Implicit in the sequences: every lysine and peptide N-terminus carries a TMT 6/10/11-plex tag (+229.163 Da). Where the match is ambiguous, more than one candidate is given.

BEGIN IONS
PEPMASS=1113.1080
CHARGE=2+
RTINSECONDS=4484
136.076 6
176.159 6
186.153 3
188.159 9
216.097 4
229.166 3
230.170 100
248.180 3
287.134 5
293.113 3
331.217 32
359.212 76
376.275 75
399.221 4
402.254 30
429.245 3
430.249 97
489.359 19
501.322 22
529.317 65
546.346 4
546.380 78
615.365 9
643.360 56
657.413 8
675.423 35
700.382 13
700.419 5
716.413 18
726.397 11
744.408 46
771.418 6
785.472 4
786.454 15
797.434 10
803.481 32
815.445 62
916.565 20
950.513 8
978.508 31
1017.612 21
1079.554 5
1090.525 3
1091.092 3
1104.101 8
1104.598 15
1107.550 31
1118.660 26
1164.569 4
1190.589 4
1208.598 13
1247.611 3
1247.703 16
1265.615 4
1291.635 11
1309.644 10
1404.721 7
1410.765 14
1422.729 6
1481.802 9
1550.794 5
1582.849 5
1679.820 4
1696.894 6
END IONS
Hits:
#1 EAVNTAYETTLQEGLK (confident, 99%)
PTMs: only the fixed ones
Molecular formula: C92[13C]8H163N21[15N]2O33
Theoretical neutral mass: 2224.1993 Da
Precursor mass error: +1.0 ppm
Intensity explained: 94%
Protein: Probable enoyl-CoA hydratase, mitochondrial (Echs1, Q7JR58)
Residues: 247-262
Protein's organism: Drosophila melanogaster
Stretches of unproven order: none
Annotated peaks:
* 376.275 = y(1)+
* 489.359 = y(2)+
* 546.380 = y(3)+
* 675.423 = y(4)+
* 803.481 = y(5)+
* 916.565 = y(6)+
* 1017.612 = y(7)+
* 1118.660 = y(8)+
* 1247.703 = y(9)+
* 1410.765 = y(10)+
* 1481.802 = y(11)+
* 1582.849 = y(12)+
* 1696.894 = y(13)+
* 359.212 = b(1)+
* 430.249 = b(2)+
* 529.317 = b(3)+
* 643.360 = b(4)+
* 744.408 = b(5)+
* 815.445 = b(6)+
* 978.508 = b(7)+
* 1107.550 = b(8)+
* 1208.598 = b(9)+
* 1309.644 = b(10)+
* 1422.729 = b(11)+
* 1550.794 = b(12)+
* 1679.820 = b(13)+
* 657.413 = y(4)-H2O+
* 785.472 = y(5)-H2O+
* 786.454 = y(5)-NH3+
* 726.397 = b(5)-H2O+
* 797.434 = b(6)-H2O+
* 1090.525 = b(8)-NH3+
* 1190.589 = b(9)-H2O+
* 1291.635 = b(10)-H2O+
* 1404.721 = b(11)-H2O+
* 331.217 = a(1)+
* 402.254 = a(2)+
* 501.322 = a(3)+
* 615.365 = a(4)+
* 716.413 = a(5)+
* 950.513 = a(7)+
* 1079.554 = a(8)+
* 1104.101 = prec-H2O++
* 1104.598 = prec-NH3++
* 216.097 = internal-NT
* 287.134 = internal-NTA
* 293.113 = internal-YE
* 136.076 = imm(Y)
* 230.170 = cleaved tag

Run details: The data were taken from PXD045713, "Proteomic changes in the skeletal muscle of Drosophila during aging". The specimen is from Drosophila melanogaster. The sample: run type: fraction series; strain: w1118; material: thorax (skeletal muscle), male; mixed conditions: age 1 week and 8 weeks; fraction: 10. Enzymatic digestion was performed using trypsin. Mass spectrometer: Orbitrap Fusion. Fragmentation method: HCD.